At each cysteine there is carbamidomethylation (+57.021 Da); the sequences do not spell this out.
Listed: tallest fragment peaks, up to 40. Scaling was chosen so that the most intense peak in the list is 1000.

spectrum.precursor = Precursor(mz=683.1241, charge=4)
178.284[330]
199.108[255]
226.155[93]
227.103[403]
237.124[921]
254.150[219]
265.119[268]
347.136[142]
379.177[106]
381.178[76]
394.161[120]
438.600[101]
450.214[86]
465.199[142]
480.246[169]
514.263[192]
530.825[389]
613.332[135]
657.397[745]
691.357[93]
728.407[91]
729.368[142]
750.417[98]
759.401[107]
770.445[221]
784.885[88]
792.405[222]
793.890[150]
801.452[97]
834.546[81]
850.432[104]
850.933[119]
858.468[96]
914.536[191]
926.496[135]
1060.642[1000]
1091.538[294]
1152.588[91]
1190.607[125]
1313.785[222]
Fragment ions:
PE-CO internal	199.108
PE internal	227.103
a2	237.124
PGV internal	254.150
b2	265.119
PEPG internal	381.178
b3	394.161
y12^3	438.600
b4	465.199
b9-H2O^2	480.246
y9^2	530.825
y12^2	657.397
y14^2	770.445
y7	834.546
y9	1060.642
b10	1091.538
b11	1190.607
y12	1313.785
Match: TYEAIVKGDNVPEPGVPESFKVLIK 0.90
Modifications: none
Elemental formula: C126H201N29O38
Monoisotopic mass: 2728.4687 Da
Explained intensity: 66%
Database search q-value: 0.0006
Observed mass: 2728.467 Da
Stretches of unproven order: T1-Y2, I5-N10, P12-E13, P14-V16, P17-E18, S19-K25

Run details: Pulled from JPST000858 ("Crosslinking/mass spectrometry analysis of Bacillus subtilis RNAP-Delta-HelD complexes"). The sample: organism: Bacillus subtilis; material: purified RNA polymerase complex; genotype: RNAP from helD and rpoE (delta) deletion strain; treatment: delta and HelD added; extract: unfractionated digest (10%). Protein cleavage by trypsin. MS instrument: Orbitrap Fusion Lumos.